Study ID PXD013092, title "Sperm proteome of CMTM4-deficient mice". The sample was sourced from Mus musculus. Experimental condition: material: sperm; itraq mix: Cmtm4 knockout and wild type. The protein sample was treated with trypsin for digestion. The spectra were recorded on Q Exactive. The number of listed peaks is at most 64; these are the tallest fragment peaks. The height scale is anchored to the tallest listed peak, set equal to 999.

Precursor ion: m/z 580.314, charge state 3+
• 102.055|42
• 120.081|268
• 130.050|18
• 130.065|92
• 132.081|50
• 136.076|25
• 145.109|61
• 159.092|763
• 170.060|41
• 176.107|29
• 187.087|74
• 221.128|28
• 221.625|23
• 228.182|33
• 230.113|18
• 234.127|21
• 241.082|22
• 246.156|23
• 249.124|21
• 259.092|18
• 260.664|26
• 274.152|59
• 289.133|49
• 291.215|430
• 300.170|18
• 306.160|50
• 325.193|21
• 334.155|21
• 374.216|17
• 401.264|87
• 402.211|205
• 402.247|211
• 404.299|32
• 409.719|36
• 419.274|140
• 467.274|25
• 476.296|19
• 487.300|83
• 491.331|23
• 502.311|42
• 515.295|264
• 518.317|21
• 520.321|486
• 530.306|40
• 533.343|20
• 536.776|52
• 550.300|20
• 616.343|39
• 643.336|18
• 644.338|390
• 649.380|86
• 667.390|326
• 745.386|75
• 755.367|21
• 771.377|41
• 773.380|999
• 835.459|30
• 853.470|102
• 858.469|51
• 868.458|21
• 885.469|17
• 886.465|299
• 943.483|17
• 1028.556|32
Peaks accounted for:
* 102.055 = imm E
* 120.081 = imm F
* 145.109 = whole tag
* 159.092 = imm W
* 221.128 = internal-FT-CO
* 230.113 = internal-TQ
* 241.082 = internal-EE-H2O
* 246.156 = a1
* 249.124 = internal-FT
* 259.092 = internal-EE
* 260.664 = y3++
* 274.152 = b1
* 291.215 = y1
* 300.170 = internal-IW
* 306.160 = internal-WF-CO
* 325.193 = y4-H2O++
* 334.155 = internal-WF
* 374.216 = a2
* 401.264 = y2-H2O
* 402.211 = b2
* 402.247 = y2-NH3
* 419.274 = y2
* 487.300 = a3
* 502.311 = y3-H2O
* 515.295 = b3
* 520.321 = y3
* 616.343 = a4
* 644.338 = b4
* 649.380 = y4-H2O
* 667.390 = y4
* 745.386 = a5
* 755.367 = b5-H2O
* 773.380 = b5
* 835.459 = y5-H2O
* 853.470 = y5
* 858.469 = a6
* 868.458 = b6-H2O
* 886.465 = b6
Ranking: {"(itraq4)-EQLEEIWFTQK(itraq4)": 0.99}
Mods: an iTRAQ 4-plex tag on the N-terminus and an iTRAQ 4-plex tag on K11 | Explained intensity: 87% | Source protein: RIB43A-like with coiled-coils protein 2 (Ribc2, Q9D4Q1) | Residues: 279-289 | Organism: Mus musculus